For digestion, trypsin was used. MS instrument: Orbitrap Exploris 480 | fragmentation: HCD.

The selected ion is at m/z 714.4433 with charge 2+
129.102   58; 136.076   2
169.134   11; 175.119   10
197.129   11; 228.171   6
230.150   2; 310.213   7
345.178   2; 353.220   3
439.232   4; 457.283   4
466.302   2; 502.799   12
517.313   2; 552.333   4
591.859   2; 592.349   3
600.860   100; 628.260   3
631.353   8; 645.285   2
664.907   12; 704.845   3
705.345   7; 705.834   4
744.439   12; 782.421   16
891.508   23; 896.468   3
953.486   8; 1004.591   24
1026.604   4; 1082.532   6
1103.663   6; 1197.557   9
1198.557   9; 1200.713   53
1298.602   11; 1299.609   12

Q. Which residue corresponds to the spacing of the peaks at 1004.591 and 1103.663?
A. The distance between the peaks is 99.072, which fits the residue mass of valine (V), 99.068.

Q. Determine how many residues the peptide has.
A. 12 residues.

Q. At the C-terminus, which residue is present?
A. Arginine [R].

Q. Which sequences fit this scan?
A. VKPVLFINKVDR (high, 99%)

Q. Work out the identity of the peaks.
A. y1+ (175.119) | y4+ (517.313) | y5+ (631.353) | y6+ (744.439) | y7+ (891.508) | y8+ (1004.591) | y8++ (502.799) | y9+ (1103.663) | y9++ (552.333) | y10+ (1200.713) | y10++ (600.860) | y11++ (664.907) | b2+ (228.171) | y10-H2O++ (591.859) | y10-NH3++ (592.349) | int PV-CO (169.134) | int PV (197.129) | int PVL (310.213) | int PVLF (457.283)

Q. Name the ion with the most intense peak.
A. m/z 600.860 is y10++: the last 10 residues (PVLFINKVDR), charge 2+.

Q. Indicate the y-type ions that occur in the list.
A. y1, y4, y5, y6, y7, y8, y9, y10 and y11.